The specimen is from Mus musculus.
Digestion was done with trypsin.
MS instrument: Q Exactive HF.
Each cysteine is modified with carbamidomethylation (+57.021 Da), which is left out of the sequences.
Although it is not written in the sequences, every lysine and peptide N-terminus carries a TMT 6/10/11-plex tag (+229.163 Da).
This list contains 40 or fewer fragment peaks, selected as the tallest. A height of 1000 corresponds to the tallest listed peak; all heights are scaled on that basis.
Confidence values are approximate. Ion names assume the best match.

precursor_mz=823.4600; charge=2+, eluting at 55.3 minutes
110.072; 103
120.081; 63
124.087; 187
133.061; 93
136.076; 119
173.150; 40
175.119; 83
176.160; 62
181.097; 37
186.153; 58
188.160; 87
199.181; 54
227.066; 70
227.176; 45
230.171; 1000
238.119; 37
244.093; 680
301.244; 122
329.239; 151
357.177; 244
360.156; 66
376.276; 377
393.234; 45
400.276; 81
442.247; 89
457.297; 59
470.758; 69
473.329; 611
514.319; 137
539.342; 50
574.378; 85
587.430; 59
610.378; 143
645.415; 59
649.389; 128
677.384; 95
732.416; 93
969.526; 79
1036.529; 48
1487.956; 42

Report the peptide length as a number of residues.
Residue count: 11.

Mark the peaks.
120.08: imm(F)
136.08: imm(Y)
230.17: whole tag
301.24: a1
329.24: b1
360.16: int PFD
376.28: y1
400.28: b2
457.30: b3
514.32: b4
539.34: y2
610.38: y3
649.39: a5
677.38: b5
969.53: y6
1036.53: b8

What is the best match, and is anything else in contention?
1) VAGGYPFDAYK, probability 99%

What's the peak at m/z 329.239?
The peak at m/z 329.239 is the ion b1, which here means the first residue (V), charge 1+.

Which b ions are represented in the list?
b1, b2, b3, b4, b5 and b8.